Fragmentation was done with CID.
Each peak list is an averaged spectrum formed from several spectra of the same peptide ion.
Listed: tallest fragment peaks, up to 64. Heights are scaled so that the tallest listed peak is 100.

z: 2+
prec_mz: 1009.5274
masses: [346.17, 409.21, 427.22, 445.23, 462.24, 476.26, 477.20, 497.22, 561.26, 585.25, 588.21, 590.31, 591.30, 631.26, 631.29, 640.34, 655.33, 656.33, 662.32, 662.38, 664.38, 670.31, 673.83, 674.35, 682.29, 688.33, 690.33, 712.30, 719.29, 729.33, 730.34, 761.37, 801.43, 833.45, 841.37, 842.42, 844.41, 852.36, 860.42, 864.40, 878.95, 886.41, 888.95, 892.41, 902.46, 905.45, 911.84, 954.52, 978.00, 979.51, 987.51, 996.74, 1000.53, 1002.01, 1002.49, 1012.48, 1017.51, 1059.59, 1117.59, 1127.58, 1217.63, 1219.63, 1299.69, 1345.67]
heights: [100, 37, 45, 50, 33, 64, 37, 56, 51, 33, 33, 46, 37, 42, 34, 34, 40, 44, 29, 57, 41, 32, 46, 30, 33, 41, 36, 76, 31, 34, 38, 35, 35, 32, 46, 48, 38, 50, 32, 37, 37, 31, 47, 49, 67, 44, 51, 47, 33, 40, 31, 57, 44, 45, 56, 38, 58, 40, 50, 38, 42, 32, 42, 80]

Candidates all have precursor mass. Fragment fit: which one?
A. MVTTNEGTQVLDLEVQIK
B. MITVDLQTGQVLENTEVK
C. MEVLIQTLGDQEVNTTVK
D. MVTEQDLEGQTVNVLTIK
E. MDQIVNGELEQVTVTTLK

Final answer: B, MITVDLQTGQVLENTEVK.

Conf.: 99%
Fragment assignments: b3 346.17; b4-H2O 427.22; b4 445.23; y4 476.26; y5 590.31; b6-H2O 655.33; b7 801.43; y16-NH3 2+ 878.95; b8 902.46; precursor-H2O 2+ 1000.53; y9 1059.59; y11 1217.63; b12 1299.69; y12 1345.67